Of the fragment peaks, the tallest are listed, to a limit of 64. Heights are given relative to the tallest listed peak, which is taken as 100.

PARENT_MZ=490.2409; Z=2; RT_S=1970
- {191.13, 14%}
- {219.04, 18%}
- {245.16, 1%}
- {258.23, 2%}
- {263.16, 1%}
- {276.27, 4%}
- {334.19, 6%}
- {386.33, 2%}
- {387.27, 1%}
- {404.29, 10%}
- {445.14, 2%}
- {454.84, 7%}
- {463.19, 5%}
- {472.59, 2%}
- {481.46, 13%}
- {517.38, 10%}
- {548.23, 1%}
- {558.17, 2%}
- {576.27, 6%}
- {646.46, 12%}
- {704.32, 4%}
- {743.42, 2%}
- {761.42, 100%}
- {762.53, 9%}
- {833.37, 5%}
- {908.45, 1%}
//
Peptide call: AFDEIQEK - 99%
Modified residues: none
Theoretical neutral mass: 978.4658 Da
Mass error: +1.4 ppm
Neutral mass: 978.467 Da
Peaks accounted for:
a2	191.13
b2	219.04
y2	276.27
b3	334.19
y3	404.29
y7++	454.84
b4	463.19
prec-H2O++	481.46
y4	517.38
b5-H2O	558.17
b5	576.27
y5	646.46
b6	704.32
y6-H2O	743.42
y6	761.42
y6 isotope	762.53
b7	833.37

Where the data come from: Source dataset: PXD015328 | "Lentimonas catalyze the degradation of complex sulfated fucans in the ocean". Cells harvested mid-exponential, washed, sonicated for soluble proteins; 15 µg separated by SDS-PAGE, lanes cut into ten slices, trypsin in-gel digestion; nanoACQUITY UPLC C18 reversed-phase coupled to LTQ-Orbitrap MS/MS. Recorded for this sample: organism: Lentimonas sp; material: cells; extract: soluble proteins, in-gel tryptic digest. Digestion enzyme: trypsin. Instrument and fragmentation method: LTQ Orbitrap, CID. Fragment tolerance: 0.5 m/z.